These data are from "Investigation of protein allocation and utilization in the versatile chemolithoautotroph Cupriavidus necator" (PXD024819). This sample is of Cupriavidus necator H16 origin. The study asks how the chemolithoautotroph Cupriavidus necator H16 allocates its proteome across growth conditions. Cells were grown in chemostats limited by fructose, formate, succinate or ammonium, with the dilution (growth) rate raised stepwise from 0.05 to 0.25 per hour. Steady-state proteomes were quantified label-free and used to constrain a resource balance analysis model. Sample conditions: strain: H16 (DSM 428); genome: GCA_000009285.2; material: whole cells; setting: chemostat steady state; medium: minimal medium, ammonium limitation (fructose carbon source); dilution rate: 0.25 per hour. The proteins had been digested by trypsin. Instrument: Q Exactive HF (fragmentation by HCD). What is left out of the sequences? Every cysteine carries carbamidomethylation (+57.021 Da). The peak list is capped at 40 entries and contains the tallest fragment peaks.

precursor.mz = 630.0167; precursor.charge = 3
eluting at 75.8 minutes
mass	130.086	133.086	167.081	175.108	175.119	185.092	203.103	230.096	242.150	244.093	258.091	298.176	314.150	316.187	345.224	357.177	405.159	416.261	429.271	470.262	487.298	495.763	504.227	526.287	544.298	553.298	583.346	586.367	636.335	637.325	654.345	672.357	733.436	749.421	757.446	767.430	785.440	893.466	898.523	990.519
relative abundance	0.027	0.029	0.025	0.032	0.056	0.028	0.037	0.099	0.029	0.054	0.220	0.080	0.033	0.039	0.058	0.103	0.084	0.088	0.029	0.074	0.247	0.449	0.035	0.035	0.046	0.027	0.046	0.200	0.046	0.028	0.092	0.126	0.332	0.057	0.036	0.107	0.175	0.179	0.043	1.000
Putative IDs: {"TTLLDQLIPCFVAAGLR": "secure"}
Modifications: only the fixed ones; Calculated monoisotopic mass: 1887.0288 Da; Bonds covered: 14 of 16; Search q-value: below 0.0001; Protein: Molybdopterin-guanine dinucleotide biosynthesis protein (mobB2, Q0KEG4); Taxon: Cupriavidus necator
Assigned peaks:
990.52: y9
495.76: y9^2
733.44: y7
487.30: y5
258.09: PC internal
586.37: y6
893.47: y8
785.44: b7
672.36: b6
767.43: b7-18
357.18: LDQ internal
230.10: PC-28 internal
654.35: b6-18
416.26: y4
405.16: PCF internal
298.18: b3-18
470.26: LLDQ internal
345.22: y3
175.12: y1
244.09: DQ internal
544.30: b5
898.52: b8
316.19: b3
203.10: b2
757.45: a7
526.29: b5-18
504.23: PCFV internal
175.11: a2
429.27: b4
242.15: QL internal
185.09: b2-18